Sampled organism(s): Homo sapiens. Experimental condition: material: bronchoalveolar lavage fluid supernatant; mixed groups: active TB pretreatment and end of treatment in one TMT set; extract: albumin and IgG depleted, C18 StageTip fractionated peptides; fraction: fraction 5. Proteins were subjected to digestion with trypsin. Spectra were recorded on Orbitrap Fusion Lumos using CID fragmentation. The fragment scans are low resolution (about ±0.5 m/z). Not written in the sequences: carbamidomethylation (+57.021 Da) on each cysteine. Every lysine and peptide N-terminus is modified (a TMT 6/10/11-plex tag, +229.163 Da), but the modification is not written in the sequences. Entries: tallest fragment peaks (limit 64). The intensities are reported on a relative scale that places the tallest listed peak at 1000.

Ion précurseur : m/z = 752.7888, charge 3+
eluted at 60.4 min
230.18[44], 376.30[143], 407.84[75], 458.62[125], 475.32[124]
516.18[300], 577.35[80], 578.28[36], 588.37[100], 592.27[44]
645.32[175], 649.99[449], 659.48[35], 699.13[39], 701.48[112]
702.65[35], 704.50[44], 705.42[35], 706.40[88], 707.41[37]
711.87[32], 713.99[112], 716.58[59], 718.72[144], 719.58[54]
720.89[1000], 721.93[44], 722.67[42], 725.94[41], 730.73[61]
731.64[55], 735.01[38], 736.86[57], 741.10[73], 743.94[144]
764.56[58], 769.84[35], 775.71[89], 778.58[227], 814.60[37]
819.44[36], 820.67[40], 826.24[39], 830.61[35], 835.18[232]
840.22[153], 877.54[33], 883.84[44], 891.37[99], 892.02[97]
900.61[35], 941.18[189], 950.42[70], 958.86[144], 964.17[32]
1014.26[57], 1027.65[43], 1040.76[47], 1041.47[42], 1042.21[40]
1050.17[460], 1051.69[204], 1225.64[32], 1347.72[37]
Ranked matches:
1. QVKPSANDQELLVK, probability 99%
Error: -0.5 ppm
Bond coverage: 9 of 13
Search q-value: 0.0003
Source protein: BPI fold-containing family B member 1 (BPIFB1, Q8TDL5)
Protein positions: 98-111
Species: Homo sapiens
Precursor neutral mass: 2255.345 Da
Order not fixed by the main ion series: Q1-V2, P4-N7
Peak assignments:
- y1, 376.30
- y2, 475.32
- y3, 588.37
- y4, 701.48
- y5, 830.61
- y12++, 900.61
- b3, 814.60
- b3++, 407.84
- b7++, 592.27
- b8++, 649.99
- b9++, 713.99
- b10++, 778.58
- b11++, 835.18
- b6-H2O, 1051.69
- b12++ or y12-H2O++, 891.37
- b13++ or y13-H2O++, 941.18
- y4 13C, 702.65